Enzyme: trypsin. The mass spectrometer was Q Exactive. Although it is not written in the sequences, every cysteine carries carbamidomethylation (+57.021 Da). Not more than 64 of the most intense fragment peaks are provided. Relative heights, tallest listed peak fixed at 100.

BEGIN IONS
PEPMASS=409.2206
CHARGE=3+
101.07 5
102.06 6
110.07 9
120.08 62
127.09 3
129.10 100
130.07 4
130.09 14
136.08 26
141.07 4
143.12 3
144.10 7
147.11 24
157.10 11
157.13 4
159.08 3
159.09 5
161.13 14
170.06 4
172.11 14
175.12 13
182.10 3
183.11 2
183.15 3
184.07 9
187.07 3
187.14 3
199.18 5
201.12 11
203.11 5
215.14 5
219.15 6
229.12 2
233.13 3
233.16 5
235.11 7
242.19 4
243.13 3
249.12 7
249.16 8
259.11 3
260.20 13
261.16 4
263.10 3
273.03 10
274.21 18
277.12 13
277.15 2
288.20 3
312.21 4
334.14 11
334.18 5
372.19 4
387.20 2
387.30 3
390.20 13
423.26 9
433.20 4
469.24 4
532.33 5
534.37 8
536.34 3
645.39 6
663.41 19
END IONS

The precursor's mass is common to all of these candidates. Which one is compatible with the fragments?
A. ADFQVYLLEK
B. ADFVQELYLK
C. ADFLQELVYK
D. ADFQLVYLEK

Answer B: ADFVQELYLK.

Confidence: high
Annotated peaks: {"y1": 147.11, "y2": 260.20, "y3": 423.26, "y4": 536.34, "b2": 187.07, "b3": 334.14, "b4": 433.20, "y1-H2O": 129.10, "y1-NH3": 130.09, "y2-H2O": 242.19, "a2": 159.08, "Imm-Q": 101.07, "Imm-E": 102.06, "Imm-F": 120.08, "Imm-Y": 136.08}